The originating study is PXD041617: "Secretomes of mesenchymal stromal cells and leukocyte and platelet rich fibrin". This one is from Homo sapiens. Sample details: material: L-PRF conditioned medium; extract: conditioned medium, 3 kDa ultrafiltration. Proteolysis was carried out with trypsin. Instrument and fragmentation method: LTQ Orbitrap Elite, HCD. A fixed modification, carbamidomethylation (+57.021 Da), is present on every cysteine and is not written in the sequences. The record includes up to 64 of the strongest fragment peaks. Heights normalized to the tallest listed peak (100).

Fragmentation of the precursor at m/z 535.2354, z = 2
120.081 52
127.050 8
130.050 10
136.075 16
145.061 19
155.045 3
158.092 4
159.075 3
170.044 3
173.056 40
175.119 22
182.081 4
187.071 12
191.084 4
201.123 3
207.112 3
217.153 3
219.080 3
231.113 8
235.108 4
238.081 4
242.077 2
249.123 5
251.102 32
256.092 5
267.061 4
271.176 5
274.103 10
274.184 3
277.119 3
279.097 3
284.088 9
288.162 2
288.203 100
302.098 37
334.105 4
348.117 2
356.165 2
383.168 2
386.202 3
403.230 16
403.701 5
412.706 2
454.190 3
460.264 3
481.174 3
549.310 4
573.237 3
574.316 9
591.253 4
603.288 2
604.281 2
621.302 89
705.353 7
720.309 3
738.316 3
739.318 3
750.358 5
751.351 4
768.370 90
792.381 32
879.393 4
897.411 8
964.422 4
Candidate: DGEFSMDLR - 99%
Modified residues: none; Molecular formula: C44H68N12O17S; Theoretical neutral mass: 1068.4546 Da; Error: +1.5 ppm; Share of listed intensity explained: 74%; Cleavages seen: 6 of 8; Species: Homo sapiens; Neutral mass: 1068.456 Da; Residues the ladder does not order: D1-G2, S5-M6
Peak identities: 120.081 (Imm-F), 145.061 (a2), 155.045 (b2-18), 158.092 (y1-17), 159.075 (int. GE-28), 173.056 (b2), 175.119 (y1), 187.071 (int. GE), 191.084 (int. SM-28), 207.112 (int. FS-28), 219.080 (int. SM), 235.108 (int. FS), 249.123 (int. EF-28), 271.176 (y2-17), 274.103 (a3), 277.119 (int. EF), 284.088 (b3-18), 288.203 (y2), 302.098 (b3), 334.105 (int. SMD), 386.202 (y3-17), 403.230 (y3), 481.174 (int. FSMD), 603.288 (y5-18), 604.281 (y5-17), 621.302 (y5), 750.358 (y6-18), 751.351 (y6-17), 768.370 (y6), 897.411 (y7)